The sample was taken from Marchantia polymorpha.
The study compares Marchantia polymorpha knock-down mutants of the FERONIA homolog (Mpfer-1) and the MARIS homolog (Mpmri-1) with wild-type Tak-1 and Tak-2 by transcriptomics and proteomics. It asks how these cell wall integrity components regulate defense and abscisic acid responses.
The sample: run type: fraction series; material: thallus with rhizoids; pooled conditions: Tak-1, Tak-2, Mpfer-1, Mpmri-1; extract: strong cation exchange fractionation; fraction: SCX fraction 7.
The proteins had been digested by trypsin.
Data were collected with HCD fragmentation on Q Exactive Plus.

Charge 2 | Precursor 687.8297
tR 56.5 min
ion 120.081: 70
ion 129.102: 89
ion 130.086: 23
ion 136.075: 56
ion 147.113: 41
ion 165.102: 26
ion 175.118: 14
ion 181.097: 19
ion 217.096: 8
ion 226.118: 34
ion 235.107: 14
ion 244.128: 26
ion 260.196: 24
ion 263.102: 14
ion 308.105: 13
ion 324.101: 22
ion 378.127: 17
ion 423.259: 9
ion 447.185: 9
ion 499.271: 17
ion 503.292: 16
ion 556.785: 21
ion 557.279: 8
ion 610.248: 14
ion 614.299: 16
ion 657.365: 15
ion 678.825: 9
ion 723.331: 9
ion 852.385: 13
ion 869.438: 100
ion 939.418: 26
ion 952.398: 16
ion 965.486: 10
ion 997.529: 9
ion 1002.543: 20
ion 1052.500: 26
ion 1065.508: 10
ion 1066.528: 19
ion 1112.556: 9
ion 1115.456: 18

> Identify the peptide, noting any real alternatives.
FDDKPDYAYLK, probability 0.99

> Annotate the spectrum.
y1	147.113
y2	260.196
y3	423.259
y5	657.365
y7	869.438
y8	997.529
y8²⁺	499.271
y9	1112.556
y9²⁺	556.785
y10²⁺	614.299
b2	263.102
b3	378.127
b8	952.398
b9	1115.456
y1-H2O	129.102
y1-NH3	130.086
a2	235.107
prec-H2O²⁺	678.825
int. DK	244.128
int. PDYA	447.185
int. PDYAY	610.248
int. PDYAYL	723.331
immonium F	120.081
immonium Y	136.075

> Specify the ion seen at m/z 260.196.
At m/z 260.196 the ion is y2, which denotes the last 2 residues (LK), charge 1+.

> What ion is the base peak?
Assignment for m/z 869.438: y7, i.e. the last 7 residues (PDYAYLK), charge 1+.

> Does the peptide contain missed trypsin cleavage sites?
Count: 0.